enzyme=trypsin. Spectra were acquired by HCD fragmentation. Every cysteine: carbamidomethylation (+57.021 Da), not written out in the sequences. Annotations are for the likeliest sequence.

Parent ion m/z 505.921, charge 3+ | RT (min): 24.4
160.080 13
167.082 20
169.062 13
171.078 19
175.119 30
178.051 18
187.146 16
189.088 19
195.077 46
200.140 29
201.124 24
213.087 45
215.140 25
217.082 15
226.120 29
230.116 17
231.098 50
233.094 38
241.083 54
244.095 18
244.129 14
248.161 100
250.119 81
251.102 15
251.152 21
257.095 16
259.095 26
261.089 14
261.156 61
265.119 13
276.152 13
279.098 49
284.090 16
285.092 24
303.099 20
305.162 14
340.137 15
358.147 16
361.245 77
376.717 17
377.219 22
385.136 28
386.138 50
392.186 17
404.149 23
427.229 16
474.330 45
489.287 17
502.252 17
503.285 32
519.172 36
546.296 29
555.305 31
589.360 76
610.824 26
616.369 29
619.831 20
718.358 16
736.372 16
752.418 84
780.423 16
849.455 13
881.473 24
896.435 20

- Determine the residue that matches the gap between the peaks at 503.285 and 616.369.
  The step is 113.084; leucine or isoleucine (L/I) has residue mass 113.084 and matches it.

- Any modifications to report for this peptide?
  The answer is no.

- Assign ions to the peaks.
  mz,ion
250.119,a2
261.156,y2
519.172,b4-17
503.285,y4
555.305,y9^2
616.369,y5
546.296,y9-18^2
610.824,y10-18^2
377.219,y6^2
619.831,y10^2
261.089,b2-17
244.129,y2-17

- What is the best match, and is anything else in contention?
  NYEENIHILENK (prob. 99%)

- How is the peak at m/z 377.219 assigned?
  At m/z 377.219: y6^2, corresponding to the last 6 residues (HILENK), charge 2+.

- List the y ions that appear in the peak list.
  y2, y4, y5, y6, y9 and y10.

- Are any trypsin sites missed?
  No, none.